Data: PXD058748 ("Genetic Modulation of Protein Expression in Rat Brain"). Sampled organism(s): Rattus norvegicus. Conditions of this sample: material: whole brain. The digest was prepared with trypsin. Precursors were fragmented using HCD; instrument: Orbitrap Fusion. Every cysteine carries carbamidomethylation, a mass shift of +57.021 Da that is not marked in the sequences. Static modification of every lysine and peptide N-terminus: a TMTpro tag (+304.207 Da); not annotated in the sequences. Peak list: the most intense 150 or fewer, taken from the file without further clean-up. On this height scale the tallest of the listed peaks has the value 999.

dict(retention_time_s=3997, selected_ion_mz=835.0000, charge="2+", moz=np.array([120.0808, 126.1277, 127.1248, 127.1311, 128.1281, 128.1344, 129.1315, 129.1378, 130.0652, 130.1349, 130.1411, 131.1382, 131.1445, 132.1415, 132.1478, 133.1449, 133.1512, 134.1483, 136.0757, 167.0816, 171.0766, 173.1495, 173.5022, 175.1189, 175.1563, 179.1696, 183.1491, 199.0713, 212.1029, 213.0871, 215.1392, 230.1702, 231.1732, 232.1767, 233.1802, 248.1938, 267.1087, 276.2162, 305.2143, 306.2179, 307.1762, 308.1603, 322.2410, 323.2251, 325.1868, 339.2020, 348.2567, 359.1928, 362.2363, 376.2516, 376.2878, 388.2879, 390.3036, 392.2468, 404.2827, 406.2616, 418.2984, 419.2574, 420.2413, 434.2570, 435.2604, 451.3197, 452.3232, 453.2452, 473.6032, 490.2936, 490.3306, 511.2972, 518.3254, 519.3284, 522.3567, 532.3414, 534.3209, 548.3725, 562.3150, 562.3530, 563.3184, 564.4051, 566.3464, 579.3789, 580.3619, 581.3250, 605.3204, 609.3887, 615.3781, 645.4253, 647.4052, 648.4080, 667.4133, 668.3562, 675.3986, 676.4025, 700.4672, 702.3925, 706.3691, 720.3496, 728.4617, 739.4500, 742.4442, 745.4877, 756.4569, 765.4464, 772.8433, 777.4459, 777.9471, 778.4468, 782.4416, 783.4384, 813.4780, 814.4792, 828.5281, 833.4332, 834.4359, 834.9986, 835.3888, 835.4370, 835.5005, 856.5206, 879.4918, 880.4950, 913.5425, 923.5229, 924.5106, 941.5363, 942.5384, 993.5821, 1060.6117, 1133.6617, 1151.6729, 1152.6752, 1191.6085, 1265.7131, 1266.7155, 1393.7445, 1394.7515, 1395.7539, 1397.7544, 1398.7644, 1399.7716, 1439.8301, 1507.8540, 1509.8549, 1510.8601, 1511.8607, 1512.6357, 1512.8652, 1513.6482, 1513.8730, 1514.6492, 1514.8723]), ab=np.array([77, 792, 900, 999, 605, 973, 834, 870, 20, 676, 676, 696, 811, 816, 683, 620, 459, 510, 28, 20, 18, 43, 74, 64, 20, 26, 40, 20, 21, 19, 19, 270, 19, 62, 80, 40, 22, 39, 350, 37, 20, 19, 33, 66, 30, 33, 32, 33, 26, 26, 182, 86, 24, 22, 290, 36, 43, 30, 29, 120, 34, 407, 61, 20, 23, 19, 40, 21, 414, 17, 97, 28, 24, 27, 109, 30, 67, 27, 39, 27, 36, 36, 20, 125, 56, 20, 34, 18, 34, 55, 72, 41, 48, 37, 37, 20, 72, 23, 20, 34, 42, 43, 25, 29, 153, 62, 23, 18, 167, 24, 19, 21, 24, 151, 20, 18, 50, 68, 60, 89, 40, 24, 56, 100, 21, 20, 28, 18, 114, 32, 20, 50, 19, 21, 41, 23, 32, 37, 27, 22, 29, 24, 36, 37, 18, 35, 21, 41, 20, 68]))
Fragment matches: Imm-F at 120.0808, tag reporter at 126.1277, tag reporter at 127.1248, tag reporter at 127.1311, tag reporter at 128.1281, tag reporter at 128.1344, tag reporter at 129.1315, tag reporter at 129.1378, tag reporter at 130.1349, tag reporter at 130.1411, tag reporter at 131.1382, tag reporter at 131.1445, tag reporter at 132.1415, tag reporter at 132.1478, tag reporter at 133.1449, tag reporter at 133.1512, tag reporter at 134.1483, internal NP at 212.1029, tag ion at 305.2143, tag ion isotope at 306.2179, internal NPI at 325.1868, internal PIQ at 339.2020, a1 at 376.2878, b1 at 404.2827, y1 at 451.3197, y1 isotope at 452.3232, internal NPIQ at 453.2452, a2 at 490.3306, b2 at 518.3254, b2 isotope at 519.3284, y2 at 522.3567, y3 at 609.3887, b3 at 615.3781, a4 at 700.4672, b4 at 728.4617, y4 at 756.4569, y5 at 813.4780, y5 isotope at 814.4792, a5 at 828.5281, precursor^2 at 834.9986, precursor^2 isotope at 835.5005, b5 at 856.5206, b6 at 913.5425, y6-H2O at 923.5229, y6-NH3 at 924.5106, y6 at 941.5363, y6 isotope at 942.5384, b7 at 1060.6117, y8-H2O at 1133.6617, y8 at 1151.6729, y8 isotope at 1152.6752, y9 at 1265.7131, y9 isotope at 1266.7155
Call: VNPIQGFSAK (confidence 99%)
Modifications: only the fixed ones | Precursor mass error: -0.1 ppm | Share of listed intensity explained: 80% | Cleavages seen: 9 of 9 | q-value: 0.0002 | Neutral mass: 1667.985 Da | Order not shown by the fragments: none